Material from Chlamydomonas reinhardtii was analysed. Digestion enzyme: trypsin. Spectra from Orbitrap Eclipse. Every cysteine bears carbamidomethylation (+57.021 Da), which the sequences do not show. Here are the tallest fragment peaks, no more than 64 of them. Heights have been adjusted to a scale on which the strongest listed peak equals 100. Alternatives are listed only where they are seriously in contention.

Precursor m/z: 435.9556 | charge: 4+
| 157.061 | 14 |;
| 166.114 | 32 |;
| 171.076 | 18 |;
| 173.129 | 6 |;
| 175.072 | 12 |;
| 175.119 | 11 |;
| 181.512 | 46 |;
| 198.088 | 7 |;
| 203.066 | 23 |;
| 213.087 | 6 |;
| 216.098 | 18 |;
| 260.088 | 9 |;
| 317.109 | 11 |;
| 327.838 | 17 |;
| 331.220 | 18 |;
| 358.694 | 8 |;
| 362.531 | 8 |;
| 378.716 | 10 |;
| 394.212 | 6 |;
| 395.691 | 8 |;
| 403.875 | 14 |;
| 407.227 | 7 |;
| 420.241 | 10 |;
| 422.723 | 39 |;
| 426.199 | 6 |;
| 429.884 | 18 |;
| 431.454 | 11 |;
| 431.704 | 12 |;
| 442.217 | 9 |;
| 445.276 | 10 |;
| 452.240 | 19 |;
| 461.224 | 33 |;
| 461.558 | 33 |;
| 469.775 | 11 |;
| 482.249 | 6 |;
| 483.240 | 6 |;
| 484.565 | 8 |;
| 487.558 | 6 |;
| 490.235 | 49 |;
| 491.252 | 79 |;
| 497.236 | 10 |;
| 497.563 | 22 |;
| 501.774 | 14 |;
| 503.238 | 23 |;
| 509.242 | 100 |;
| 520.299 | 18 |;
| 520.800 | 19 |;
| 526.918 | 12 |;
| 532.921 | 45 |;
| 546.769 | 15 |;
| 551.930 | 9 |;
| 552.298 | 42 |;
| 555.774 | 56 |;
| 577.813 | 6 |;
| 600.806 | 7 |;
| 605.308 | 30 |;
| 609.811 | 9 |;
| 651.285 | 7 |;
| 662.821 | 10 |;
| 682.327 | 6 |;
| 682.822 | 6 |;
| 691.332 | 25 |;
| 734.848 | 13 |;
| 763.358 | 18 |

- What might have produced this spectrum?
  SGAGSGDVEHGAGAAADRR, near certain

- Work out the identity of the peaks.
  175.12 = y1; 331.22 = y2; 166.11 = y2++; 358.69 = y7++; 394.21 = y8++; 422.72 = y9++; 491.25 = y10++; 327.84 = y10+++; 555.77 = y11++; 605.31 = y12++; 403.88 = y12+++; 662.82 = y13++; 442.22 = y13+++; 691.33 = y14++; 461.22 = y14+++; 734.85 = y15++; 490.24 = y15+++; 763.36 = y16++; 509.24 = y16+++; 532.92 = y17+++; 551.93 = y18+++; 216.10 = b3; 482.25 = y10-H2O++; 546.77 = y11-H2O++; 682.33 = y14-H2O++; 682.82 = y14-NH3++; 198.09 = b3-H2O; 431.45 = precursor-H2O++++; 431.70 = precursor-NH3++++; 260.09 = internal SGD; 317.11 = internal GSGD; 461.56 = y14+++ isotope

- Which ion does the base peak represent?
  The peak at m/z 509.242 is the ion y16+++, which here means the last 16 residues (GSGDVEHGAGAAADRR), charge 3+.

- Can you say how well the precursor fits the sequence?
  Taking 435.9557 as the calculated m/z, the error equals -0.1 ppm.

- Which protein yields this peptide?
  Uncharacterized protein (CHLRE_02g095086v5, A0A2K3E1K4), residues 325 to 343.

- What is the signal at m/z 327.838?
  You are looking at y10+++ at m/z 327.838, which corresponds to the last 10 residues (HGAGAAADRR), charge 3+.